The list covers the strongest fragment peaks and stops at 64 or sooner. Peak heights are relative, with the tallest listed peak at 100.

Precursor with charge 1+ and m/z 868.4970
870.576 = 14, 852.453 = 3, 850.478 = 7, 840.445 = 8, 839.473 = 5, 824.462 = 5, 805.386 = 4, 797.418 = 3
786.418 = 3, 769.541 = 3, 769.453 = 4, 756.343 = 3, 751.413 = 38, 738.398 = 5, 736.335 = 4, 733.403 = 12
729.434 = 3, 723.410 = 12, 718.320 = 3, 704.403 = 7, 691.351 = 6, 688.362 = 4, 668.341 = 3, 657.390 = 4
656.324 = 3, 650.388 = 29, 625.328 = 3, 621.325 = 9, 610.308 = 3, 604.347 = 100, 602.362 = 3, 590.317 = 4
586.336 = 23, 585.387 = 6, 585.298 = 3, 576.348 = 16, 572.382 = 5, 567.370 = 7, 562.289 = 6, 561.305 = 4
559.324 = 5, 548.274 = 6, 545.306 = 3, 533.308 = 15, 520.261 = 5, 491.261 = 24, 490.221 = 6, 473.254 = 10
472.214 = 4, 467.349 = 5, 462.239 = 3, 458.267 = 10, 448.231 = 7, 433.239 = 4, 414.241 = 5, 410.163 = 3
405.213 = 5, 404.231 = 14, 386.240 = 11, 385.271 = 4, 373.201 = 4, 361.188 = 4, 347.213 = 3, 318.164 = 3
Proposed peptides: {"AFKGSIFV": "99%"}
Molecular formula: C43H65N9O10
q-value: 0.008
Source protein: Lupus La protein (SSB, P05455)
Residues: 149-156
Taxon: Homo sapiens
Neutral mass: 867.490 Da
Order not shown by the fragments: A1-F2
Labelled peaks: 650.388 [y6], 347.213 [b3], 404.231 [b4], 491.261 [b5], 604.347 [b6], 751.413 [b7], 473.254 [b5-H2O], 586.336 [b6-H2O], 733.403 [b7-H2O], 576.348 [a6], 723.410 [a7], 850.478 [precursor-H2O], 386.240 [internal-KGSI], 405.213 [internal-GSIF]

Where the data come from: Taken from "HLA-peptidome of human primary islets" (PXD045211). Species sampled: Homo sapiens. Conditions of this sample: material: pancreatic islets; clinical group: non-diabetic donor; treatment: none (untreated); extract: HLA class I-bound peptides (W6/32 immunoprecipitation). Note that the peptides were measured with no protease digestion. Acquisition instrument: timsTOF SCP.